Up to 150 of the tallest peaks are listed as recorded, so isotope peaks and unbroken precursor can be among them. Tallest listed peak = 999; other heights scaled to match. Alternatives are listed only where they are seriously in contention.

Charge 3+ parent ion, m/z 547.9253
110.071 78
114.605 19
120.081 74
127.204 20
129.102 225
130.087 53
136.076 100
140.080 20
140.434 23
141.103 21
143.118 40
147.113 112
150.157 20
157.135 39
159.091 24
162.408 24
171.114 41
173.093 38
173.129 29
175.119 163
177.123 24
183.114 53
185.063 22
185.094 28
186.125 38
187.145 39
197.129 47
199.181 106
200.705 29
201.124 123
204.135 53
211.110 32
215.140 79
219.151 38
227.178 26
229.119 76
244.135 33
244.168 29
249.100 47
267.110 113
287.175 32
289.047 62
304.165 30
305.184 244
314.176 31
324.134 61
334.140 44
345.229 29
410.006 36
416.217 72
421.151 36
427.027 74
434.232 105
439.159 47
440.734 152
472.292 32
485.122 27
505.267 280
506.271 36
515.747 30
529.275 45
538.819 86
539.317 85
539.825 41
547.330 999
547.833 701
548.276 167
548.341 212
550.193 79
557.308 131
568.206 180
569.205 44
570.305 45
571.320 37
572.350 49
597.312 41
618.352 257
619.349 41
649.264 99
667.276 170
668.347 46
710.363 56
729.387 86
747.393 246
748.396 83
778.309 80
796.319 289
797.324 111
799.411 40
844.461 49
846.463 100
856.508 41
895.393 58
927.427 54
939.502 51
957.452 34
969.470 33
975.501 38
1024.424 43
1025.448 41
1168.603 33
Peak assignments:
m/z 147.113: y1
m/z 204.135: y2
m/z 305.184: y3
m/z 434.232: y4
m/z 505.267: y5
m/z 618.352: y6
m/z 747.393: y7
m/z 846.463: y8
m/z 975.501: y9
m/z 267.110: b2
m/z 324.134: b3
m/z 439.159: b4
m/z 568.206: b5
m/z 667.276: b6
m/z 334.140: b6++
m/z 796.319: b7
m/z 895.393: b8
m/z 1024.424: b9
m/z 129.102: y1-H2O
m/z 130.087: y1-NH3
m/z 186.125: y2-H2O
m/z 287.175: y3-H2O
m/z 416.217: y4-H2O
m/z 244.135: y5-H2O++
m/z 729.387: y7-H2O
m/z 529.275: y10-NH3++
m/z 249.100: b2-H2O
m/z 421.151: b4-H2O
m/z 550.193: b5-H2O
m/z 649.264: b6-H2O
m/z 778.309: b7-H2O
m/z 201.124: int. EV-CO
m/z 211.110: int. EV-H2O
m/z 229.119: int. EV
m/z 314.176: int. ELA
m/z 110.071: immonium H
m/z 506.271: y5 isotope
m/z 569.205: b5 isotope
m/z 748.396: y7 isotope
m/z 797.324: b7 isotope
Hits:
1) EHGDEVEVELAETGK, probability 99%
Elemental formula: C68H108N18O29 | Bond coverage: 13 of 14 | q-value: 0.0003 | Residues the ladder does not order: E1-H2

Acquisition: The specimen is from Drosophila melanogaster. The study asks how the ER protein Gore-tex/Osiris23 (Gox) drives nanopore formation in Drosophila olfactory hair cuticle through ER-phagy and endocytosis. Affinity purification mass spectrometry of tagged Gox expressed in S2 cells was used to find interacting proteins, and a PTM analysis mapped Gox ubiquitination sites. Conditions of this sample: strain: Schneider 2 (S2) cells; material: cultured cells; medium: Sf-900II serum-free medium. The digestion used trypsin.